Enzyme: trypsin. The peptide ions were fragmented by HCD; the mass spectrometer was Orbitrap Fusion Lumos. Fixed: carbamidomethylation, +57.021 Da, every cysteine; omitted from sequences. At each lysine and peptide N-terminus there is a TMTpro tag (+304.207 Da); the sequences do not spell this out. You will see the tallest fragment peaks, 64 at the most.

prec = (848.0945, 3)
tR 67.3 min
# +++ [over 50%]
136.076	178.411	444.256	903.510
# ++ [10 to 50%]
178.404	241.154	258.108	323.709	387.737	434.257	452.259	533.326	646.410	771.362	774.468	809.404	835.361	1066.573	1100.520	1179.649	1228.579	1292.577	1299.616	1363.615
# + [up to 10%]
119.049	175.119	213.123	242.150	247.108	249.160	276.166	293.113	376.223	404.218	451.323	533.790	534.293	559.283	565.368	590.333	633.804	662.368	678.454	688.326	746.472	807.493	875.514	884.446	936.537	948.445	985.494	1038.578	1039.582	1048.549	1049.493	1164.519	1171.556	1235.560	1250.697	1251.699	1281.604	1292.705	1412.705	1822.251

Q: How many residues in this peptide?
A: It has 20 residues.

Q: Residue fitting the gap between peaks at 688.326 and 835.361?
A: A gap of 147.035 fits methionine (M) with oxidation, residue mass 147.035.

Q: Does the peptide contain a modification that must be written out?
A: Yes, this peptide has oxidation on M14.

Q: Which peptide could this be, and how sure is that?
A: EVLQEYIAGADTIM[Oxidation]EDPATR (confidence 0.99)

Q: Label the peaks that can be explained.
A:
903.510 → b5
444.256 → y4
136.076 → imm. Y
646.410 → b3
1066.573 → b6
533.326 → b2
774.468 → b4
1299.616 → y13-CH4SO
1228.579 → y12-CH4SO
258.108 → int QE
1292.577 → y12
835.361 → y7
1363.615 → y13
434.257 → b1
1100.520 → y10-CH4SO
771.362 → y7-CH4SO
1179.649 → b7
985.494 → y9-CH4SO
559.283 → y5
1164.519 → y10
948.445 → y8
1049.493 → y9
242.150 → int LQ
175.119 → y1
688.326 → y6
1251.699 → b8 M+1
1039.582 → a6 M+1
1038.578 → a6
1412.705 → y14-CH4SO
884.446 → y8-CH4SO
1171.556 → y11-CH4SO
875.514 → a5
1250.697 → b8
1235.560 → y11
276.166 → y2
293.113 → int EY
746.472 → a4

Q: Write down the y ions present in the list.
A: y1, y2, y4, y5, y6, y7, y8, y9, y10, y11, y12 and y13.